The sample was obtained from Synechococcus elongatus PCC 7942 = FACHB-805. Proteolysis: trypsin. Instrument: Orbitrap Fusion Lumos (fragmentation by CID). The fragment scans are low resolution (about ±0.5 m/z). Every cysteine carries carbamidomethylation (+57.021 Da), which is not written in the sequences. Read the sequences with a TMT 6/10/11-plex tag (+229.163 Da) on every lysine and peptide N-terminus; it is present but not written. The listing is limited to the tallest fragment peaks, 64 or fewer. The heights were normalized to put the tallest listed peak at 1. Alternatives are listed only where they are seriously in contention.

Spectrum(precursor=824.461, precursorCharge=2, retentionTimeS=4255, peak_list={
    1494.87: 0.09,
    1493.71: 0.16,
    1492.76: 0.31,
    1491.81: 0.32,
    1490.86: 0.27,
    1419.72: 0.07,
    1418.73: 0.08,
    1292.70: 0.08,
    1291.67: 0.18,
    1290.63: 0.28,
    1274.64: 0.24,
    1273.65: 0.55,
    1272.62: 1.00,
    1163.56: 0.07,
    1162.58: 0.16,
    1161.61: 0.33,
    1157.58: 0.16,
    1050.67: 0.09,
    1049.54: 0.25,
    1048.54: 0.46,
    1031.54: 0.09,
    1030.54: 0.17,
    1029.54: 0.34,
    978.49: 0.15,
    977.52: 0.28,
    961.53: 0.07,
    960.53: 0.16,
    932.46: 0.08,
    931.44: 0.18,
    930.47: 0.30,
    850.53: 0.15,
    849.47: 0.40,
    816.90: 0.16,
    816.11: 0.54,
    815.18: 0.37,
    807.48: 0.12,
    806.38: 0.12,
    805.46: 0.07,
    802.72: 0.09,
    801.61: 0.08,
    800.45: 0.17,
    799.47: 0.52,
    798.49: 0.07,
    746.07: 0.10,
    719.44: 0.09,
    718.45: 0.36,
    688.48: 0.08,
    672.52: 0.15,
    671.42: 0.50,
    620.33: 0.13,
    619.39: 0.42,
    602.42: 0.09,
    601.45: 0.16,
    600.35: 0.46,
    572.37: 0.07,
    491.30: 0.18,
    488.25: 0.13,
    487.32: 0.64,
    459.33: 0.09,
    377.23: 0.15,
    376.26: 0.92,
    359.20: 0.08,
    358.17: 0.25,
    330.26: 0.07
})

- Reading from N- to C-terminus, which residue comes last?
  Lysine (K)

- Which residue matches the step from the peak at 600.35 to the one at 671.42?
  The gap equals 71.07 and corresponds to alanine (A), which has a residue mass of 71.04.

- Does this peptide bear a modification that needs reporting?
  No, none to report.

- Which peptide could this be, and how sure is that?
  1. QELAQMVQDK	99%

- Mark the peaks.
  1272.62 = b9, 376.26 = y1, 487.32 = b2, 1273.65 = b9 isotope, 799.47 = b5, 671.42 = b4, 600.35 = b3, 1048.54 = y7, 619.39 = y3, 849.47 = y5, 815.18 = prec-H2O++, 718.45 = y4, 1029.54 = b7, 1161.61 = y8, 930.47 = b6, 1290.63 = y9, 977.52 = y6, 358.17 = b1, 1049.54 = y7 isotope, 491.30 = y2, 1291.67 = y9 isotope, 931.44 = b6 isotope, 800.45 = b5 isotope, 960.53 = y6-NH3, 1162.58 = y8 isotope, 601.45 = b3 isotope, 1157.58 = b8, 850.53 = y5 isotope, 978.49 = y6 isotope, 672.52 = b4 isotope, 377.23 = y1 isotope, 620.33 = y3 isotope, 488.25 = b2 isotope, 459.33 = a2, 719.44 = y4 isotope, 330.26 = a1, 961.53 = y6-NH3 isotope, 572.37 = a3